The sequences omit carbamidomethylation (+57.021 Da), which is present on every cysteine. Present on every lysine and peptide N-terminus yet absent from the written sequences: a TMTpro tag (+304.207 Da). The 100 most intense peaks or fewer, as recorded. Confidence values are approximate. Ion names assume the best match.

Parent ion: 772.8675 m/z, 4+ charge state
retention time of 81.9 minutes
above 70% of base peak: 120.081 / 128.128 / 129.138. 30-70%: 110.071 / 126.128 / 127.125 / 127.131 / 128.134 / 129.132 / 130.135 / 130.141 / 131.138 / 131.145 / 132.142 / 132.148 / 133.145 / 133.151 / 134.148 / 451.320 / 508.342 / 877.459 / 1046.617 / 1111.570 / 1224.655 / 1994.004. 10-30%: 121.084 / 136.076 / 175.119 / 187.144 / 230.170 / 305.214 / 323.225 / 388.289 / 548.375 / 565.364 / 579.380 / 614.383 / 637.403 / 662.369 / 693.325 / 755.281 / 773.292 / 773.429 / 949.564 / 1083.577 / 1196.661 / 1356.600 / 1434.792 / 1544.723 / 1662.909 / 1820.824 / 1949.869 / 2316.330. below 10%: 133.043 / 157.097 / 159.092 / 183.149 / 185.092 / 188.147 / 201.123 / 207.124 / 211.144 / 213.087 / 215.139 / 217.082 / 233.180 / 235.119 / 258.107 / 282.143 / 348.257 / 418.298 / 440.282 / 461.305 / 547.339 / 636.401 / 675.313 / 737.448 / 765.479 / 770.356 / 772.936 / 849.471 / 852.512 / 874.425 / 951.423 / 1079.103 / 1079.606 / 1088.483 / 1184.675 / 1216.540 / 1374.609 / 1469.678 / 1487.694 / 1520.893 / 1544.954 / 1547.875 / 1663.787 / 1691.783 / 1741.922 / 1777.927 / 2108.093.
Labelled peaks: 110.07 is imm. H; 120.08 is imm. F; 121.08 is imm. F iso1; 126.13 is tag reporter; 127.13 is tag reporter; 127.13 is tag reporter; 128.13 is tag reporter; 128.13 is tag reporter; 129.13 is tag reporter; 129.14 is tag reporter; 130.14 is tag reporter; 130.14 is tag reporter; 131.14 is tag reporter; 131.15 is tag reporter; 132.14 is tag reporter; 132.15 is tag reporter; 133.04 is imm. C(cam); 133.15 is tag reporter; 133.15 is tag reporter; 134.15 is tag reporter; 136.08 is imm. Y; 305.21 is tag ion; 451.32 is y1+; 614.38 is y2+; 951.42 is b6+; 1088.48 is b7+; 1216.54 is b8+; 1356.60 is b10-H2O+; 1374.61 is b10+; 1469.68 is b11-H2O+; 1487.69 is b11+; 1544.72 is b12+; 1663.79 is a13+; 1691.78 is b13+; 1820.82 is b14+; 1949.87 is b15+
Candidate: EADTDDHQGTLGFEEFCAFYK
Reliability: 99%
Runners-up: -
Molecular formula: C125[13C]14H200N28[15N]4O45S; Calculated mass: 3087.4417 Da; Bonds covered: 11 of 20; From protein: Phosphoinositide phospholipase C (Plch2, A0A8I6GLE1); Residues the ladder does not order: E1-D6, G9-T10, F16-F19

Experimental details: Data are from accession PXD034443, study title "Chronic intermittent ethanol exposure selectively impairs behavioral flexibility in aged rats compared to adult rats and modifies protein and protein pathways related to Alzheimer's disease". Material from Rattus norvegicus was analysed. Hippocampus homogenized in 8 M urea/HEPES by sonication, reduced with TCEP, alkylated with iodoacetamide, trypsin digested; TMTpro labelled, fractionated, phosphopeptides enriched for phospho runs; analysed on Q Exactive HF. Recorded for this sample: material: hippocampus; time: young adult (8 weeks old at start); tmt mix: ethanol gavage and water gavage rats; fraction: 17. The sample was digested using trypsin. Spectrometer: Q Exactive HF.